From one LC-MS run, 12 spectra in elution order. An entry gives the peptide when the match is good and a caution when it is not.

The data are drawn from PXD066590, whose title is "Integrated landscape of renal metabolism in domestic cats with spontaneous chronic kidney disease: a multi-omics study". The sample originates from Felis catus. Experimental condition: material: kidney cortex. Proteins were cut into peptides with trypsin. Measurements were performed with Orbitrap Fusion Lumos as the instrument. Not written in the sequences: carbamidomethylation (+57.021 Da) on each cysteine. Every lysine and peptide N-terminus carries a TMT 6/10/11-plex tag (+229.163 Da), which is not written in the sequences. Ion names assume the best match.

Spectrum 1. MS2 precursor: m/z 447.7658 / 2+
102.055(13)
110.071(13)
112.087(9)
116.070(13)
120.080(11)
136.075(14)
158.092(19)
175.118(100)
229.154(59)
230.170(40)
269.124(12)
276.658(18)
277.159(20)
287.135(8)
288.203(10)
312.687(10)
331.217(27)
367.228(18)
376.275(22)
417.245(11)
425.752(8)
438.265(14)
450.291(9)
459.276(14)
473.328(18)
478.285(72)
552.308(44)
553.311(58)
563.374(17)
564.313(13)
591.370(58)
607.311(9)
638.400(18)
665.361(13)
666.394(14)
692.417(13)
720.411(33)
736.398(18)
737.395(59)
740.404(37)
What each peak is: no assignments
Leading candidate: no reliable match
Observed mass: 893.517 Da

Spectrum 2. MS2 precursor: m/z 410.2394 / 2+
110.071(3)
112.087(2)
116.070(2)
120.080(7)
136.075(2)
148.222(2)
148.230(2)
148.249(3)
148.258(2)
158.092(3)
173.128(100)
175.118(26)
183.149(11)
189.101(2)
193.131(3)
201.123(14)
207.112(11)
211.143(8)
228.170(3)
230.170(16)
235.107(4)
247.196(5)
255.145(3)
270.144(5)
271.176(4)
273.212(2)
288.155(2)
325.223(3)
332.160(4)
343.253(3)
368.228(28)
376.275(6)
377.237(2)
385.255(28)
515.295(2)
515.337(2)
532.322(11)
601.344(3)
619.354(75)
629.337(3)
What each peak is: no assignments
Leading candidate: no reliable match
Observed mass: 818.464 Da

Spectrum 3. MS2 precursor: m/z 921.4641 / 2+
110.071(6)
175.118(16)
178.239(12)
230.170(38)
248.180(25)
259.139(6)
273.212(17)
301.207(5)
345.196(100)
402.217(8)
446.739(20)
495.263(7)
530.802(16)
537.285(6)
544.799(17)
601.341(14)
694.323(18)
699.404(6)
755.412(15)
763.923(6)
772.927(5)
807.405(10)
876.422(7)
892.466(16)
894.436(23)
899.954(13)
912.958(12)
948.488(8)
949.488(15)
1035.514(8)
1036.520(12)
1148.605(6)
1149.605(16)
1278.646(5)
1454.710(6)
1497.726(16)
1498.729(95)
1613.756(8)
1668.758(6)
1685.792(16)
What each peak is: no assignments
Leading candidate: no peptide assigned
Observed mass: 1840.914 Da

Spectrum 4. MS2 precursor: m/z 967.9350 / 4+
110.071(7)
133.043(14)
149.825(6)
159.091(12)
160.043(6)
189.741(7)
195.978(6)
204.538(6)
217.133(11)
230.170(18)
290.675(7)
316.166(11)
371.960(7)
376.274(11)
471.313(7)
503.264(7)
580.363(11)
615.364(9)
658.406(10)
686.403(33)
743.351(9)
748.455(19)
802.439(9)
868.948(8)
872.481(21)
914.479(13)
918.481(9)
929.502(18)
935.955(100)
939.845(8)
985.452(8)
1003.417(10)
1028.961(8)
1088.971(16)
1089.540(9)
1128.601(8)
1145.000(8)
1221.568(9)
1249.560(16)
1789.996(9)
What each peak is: no assignments
Leading candidate: no confident match
Observed mass: 3867.711 Da
Some peaks fit a peptide that may have been co-isolated: LQSGAWGCCPFAQAVCCEDHVHCCPAGFK (4+), giving 376.27 -> y(1); 471.31 -> b(2); 580.36 -> y(3); 615.36 -> b(4); 686.40 -> b(5); 748.46 -> y(5); 872.48 -> b(6); 929.50 -> b(7); 1089.54 -> b(8); 1249.56 -> b(9)

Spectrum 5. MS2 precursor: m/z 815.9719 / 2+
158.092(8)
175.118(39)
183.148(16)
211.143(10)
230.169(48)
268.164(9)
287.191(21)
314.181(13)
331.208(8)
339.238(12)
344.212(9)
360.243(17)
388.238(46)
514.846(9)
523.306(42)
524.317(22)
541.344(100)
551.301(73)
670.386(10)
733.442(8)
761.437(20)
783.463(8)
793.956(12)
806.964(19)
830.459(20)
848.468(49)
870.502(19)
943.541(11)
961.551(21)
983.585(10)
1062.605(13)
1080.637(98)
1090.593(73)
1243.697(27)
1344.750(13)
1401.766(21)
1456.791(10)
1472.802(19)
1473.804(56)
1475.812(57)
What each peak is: no assignments
Leading candidate: no reliable match
Observed mass: 1629.929 Da

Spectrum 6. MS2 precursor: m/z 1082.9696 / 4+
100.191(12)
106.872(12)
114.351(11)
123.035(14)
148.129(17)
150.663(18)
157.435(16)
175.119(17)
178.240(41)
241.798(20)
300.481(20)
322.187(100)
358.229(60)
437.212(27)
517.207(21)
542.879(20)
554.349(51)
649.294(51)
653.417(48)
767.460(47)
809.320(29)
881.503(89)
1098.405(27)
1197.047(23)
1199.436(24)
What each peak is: no assignments
Leading candidate: unknown
Observed mass: 4327.849 Da

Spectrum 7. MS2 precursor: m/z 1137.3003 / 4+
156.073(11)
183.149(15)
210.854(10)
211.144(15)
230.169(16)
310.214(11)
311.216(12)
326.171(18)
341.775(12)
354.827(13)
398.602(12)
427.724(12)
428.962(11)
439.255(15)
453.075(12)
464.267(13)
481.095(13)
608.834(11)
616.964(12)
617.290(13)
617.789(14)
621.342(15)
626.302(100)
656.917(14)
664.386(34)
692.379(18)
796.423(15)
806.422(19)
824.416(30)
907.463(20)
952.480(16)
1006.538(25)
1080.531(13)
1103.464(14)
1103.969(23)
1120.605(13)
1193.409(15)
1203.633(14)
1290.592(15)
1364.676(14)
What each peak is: no assignments
Leading candidate: none found
Observed mass: 4545.172 Da

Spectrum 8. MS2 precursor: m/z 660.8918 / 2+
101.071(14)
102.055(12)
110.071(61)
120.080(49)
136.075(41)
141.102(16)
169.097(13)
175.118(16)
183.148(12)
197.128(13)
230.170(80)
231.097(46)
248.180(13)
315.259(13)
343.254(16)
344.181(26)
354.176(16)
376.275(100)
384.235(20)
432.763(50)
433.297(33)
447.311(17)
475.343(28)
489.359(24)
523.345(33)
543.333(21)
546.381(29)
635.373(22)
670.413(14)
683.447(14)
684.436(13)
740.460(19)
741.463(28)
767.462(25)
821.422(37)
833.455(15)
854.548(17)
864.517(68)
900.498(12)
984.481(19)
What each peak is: no assignments
Leading candidate: unidentified
Observed mass: 1319.769 Da

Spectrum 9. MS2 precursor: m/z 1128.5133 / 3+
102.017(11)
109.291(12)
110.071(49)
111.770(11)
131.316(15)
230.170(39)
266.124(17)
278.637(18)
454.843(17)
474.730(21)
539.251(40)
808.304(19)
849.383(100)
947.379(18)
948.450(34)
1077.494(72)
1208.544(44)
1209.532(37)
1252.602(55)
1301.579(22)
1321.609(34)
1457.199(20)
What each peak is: no assignments
Leading candidate: unidentified
Observed mass: 3382.518 Da

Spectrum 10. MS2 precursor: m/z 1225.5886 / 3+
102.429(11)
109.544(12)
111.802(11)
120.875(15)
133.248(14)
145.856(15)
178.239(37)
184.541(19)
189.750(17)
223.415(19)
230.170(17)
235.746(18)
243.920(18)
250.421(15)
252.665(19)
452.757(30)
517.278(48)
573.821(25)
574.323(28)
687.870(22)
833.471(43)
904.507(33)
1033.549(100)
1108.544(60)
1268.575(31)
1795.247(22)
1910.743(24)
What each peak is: no assignments
Leading candidate: none found
Observed mass: 3673.744 Da

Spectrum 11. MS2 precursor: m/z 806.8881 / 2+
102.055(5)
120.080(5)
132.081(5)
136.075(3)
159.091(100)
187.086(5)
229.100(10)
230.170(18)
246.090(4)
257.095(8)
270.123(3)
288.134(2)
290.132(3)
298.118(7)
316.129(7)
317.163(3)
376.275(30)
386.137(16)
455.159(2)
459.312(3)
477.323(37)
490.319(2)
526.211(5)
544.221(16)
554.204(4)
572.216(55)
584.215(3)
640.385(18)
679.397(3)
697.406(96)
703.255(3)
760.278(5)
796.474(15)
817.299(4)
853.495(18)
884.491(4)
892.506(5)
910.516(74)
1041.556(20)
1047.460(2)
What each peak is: no assignments
Leading candidate: not identified
Observed mass: 1611.762 Da

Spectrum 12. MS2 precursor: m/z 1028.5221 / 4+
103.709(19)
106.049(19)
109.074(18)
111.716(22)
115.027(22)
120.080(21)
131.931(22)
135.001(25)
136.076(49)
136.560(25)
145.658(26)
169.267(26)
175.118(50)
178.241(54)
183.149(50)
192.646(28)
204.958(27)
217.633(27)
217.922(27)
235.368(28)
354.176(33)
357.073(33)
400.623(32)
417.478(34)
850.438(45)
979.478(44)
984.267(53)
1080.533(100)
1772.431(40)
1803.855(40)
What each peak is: no assignments
Leading candidate: unassigned
Observed mass: 4110.059 Da